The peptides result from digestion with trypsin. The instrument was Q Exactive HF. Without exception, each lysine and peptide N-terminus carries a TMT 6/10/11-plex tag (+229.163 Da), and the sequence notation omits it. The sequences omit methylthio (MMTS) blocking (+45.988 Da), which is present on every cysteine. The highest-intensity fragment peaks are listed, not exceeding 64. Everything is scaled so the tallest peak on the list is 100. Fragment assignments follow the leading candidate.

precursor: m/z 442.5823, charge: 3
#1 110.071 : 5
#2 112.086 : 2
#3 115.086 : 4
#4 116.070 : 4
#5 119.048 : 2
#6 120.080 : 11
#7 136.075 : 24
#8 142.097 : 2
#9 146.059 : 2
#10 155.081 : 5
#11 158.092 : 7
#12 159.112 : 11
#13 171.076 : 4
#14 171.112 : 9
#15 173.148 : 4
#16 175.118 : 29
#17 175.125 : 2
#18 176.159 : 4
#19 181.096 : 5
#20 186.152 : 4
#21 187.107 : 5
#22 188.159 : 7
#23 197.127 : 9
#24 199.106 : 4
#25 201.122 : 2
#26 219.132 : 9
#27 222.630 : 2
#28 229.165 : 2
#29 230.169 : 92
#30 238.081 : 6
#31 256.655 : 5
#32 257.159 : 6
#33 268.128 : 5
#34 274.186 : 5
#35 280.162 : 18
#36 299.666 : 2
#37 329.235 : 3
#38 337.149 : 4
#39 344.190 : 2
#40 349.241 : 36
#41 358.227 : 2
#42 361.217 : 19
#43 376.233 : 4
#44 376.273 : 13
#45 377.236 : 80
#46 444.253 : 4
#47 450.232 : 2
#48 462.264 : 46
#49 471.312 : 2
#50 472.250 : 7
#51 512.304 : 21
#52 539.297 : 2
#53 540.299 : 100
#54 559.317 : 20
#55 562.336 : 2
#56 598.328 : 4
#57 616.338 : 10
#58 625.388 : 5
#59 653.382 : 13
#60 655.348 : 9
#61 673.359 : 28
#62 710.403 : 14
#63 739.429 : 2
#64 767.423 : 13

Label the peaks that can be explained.
175.118 y1+, 274.186 y2+, 361.217 y3+, 462.264 y4+, 559.317 y5+, 280.162 y5++, 616.338 y6+, 673.359 y7+, 377.236 b1+, 540.299 b2+, 653.382 b3+, 710.403 b4+, 767.423 b5+, 158.092 y1-NH3+, 257.159 y2-NH3+, 344.190 y3-NH3+, 444.253 y4-H2O+, 222.630 y4-H2O++, 598.328 y6-H2O+, 299.666 y6-H2O++, 655.348 y7-H2O+, 349.241 a1+, 512.304 a2+, 625.388 a3+, 739.429 a5+, 155.081 int. GP, 159.112 int. SV-CO, 171.112 int. LG, 181.096 int. PT-H2O, 187.107 int. SV, 199.106 int. PT, 112.086 immonium R-NH3, 120.080 immonium F, 136.075 immonium Y, 230.169 whole tag

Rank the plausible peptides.
FYLGGPTSVR
Probability: 99%

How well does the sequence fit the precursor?
Theory gives m/z 442.5854; the error is then -6.9 ppm.

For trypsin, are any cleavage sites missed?
Missed sites: 0.